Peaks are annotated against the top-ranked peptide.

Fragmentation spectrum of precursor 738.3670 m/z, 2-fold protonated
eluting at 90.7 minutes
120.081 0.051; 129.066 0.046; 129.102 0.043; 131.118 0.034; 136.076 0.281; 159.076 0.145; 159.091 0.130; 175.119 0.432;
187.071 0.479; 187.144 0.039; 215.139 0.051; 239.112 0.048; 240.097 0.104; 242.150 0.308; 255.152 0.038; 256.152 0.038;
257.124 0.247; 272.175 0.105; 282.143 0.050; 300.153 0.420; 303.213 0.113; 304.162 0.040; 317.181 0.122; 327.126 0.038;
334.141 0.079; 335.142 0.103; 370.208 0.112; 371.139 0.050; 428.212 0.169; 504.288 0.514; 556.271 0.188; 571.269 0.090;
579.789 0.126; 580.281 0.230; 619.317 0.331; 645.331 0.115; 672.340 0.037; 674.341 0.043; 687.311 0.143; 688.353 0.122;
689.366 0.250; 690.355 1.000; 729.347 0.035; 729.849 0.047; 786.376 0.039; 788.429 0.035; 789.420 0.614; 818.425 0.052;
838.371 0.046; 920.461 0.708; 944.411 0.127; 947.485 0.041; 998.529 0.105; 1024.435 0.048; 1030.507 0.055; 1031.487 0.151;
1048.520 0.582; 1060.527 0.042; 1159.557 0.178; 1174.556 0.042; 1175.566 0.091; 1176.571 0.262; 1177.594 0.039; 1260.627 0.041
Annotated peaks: y1 = 175.12, y2 = 303.21, y4 = 504.29, y5 = 619.32, y6 = 690.36, y7 = 789.42, y8 = 920.46, y9 = 1048.52, y10 = 1176.57, y11^2 = 645.33, b2 = 187.07, b3 = 300.15, b4 = 428.21, b5 = 556.27, b6 = 687.31, b7 = 786.38, y6-H2O = 672.34, y9-H2O = 1030.51, y9-NH3 = 1031.49, y10-NH3 = 1159.56, y10-H2O^2 = 579.79, y10-NH3^2 = 580.28, b3-H2O = 282.14, a2 = 159.08, parent-NH3^2 = 729.85, internal LQ = 242.15, internal QQ = 257.12, internal LQQ = 370.21
Proposed sequence: DALQQMVADSNKR, probability 99%
Chemical formula: C59H102N20O22S | Error: -0.3 ppm | Bond coverage: 10 of 12 | Order not shown by the fragments: D1-A2, S10-N11

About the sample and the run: Species of origin: Phormidium sp. OSCR. Sample conditions: material: cell pellet; treatment: 13C-bicarbonate (2% 13C); setting: stirred photobioreactor, 16:8 h light:dark. The digesting enzyme was trypsin. Instrument and fragmentation method: Q Exactive, HCD.